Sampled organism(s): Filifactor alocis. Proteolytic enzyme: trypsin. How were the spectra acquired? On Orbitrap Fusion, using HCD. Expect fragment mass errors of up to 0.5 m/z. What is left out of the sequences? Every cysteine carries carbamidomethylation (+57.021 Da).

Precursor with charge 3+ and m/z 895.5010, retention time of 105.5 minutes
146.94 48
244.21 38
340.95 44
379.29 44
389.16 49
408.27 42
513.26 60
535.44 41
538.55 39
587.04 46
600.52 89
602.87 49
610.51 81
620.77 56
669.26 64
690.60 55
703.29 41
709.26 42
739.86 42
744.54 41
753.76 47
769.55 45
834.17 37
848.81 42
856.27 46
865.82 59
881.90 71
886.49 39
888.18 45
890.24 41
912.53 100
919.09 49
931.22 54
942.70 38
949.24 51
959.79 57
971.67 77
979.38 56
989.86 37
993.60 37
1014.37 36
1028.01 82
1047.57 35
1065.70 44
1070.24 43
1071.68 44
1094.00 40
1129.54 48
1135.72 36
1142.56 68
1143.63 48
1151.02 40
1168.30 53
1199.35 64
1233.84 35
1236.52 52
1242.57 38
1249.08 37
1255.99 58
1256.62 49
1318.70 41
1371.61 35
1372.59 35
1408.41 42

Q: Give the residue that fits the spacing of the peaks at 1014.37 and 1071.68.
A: The interval measures 57.31 and matches glycine (G), residue mass 57.02.

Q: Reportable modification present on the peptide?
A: No, there is none to report.

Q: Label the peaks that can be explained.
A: y1 = 146.94, b11++ or b17+++ = 600.52, b20+++ = 690.60, y8 = 886.49, y18++ or b9 = 971.67, y9 = 1014.37, y19++ = 1028.01, y10 = 1071.68, y11 = 1142.56, y11 M+1 = 1143.63, y22++ = 1199.35, y23++ = 1242.57

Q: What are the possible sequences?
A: VTSKDVIEVVEMVLAGKVNGELVQK
Estimated confidence: 0.99

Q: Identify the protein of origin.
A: Acetylglutamate kinase (argB, D6GTX9), residues 87 to 111.

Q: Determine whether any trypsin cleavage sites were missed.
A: 2 left uncut: after K4 and K17.